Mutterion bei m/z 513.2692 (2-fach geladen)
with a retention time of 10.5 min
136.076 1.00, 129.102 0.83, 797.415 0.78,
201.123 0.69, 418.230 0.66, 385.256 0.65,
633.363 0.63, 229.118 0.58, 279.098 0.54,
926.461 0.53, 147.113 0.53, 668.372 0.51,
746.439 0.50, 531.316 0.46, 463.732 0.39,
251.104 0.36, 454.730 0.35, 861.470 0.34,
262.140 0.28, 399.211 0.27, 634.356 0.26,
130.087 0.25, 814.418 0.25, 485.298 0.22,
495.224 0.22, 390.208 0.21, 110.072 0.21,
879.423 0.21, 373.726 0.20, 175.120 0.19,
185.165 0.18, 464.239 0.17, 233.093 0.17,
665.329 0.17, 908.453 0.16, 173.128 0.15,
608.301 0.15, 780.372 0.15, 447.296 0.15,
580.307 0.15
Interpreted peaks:
immonium H 110.072
y1-H2O 129.102
y1-NH3 130.087
y1 147.113
a2 201.123
b2 229.118
y2 262.140
y7-H2O++ 390.208
y7++ 399.211
y4 418.230
y8-H2O++ 454.730
y8++ 463.732
b4 495.224
y5 531.316
a5 580.307
b5 608.301
b6 665.329
y6 668.372
y7 797.415
b8 879.423
y8-H2O 908.453
y8 926.461
Peptide call: VEEHIGVDK
Confidence: 0.99
Alternative assignments: none
Mods: none; Chemical formula: C44H72N12O16; Calculated mass: 1024.5189 Da; Precursor error: +4.8 ppm; Intensity explained: 58%; Cleavages seen: 8 of 8; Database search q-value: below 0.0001; Protein's organism: Cellulophaga lytica; Neutral mass: 1024.524 Da

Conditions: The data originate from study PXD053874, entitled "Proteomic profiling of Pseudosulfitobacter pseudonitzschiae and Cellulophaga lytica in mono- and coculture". Organisms in this study: Cellulophaga lytica and Pseudosulfitobacter pseudonitzschiae. The sample: material: cells from agar colonies; medium: RMAR agar (1.2% agar). Cleaved with trypsin. Run on Orbitrap Exploris 480, fragmented with HCD.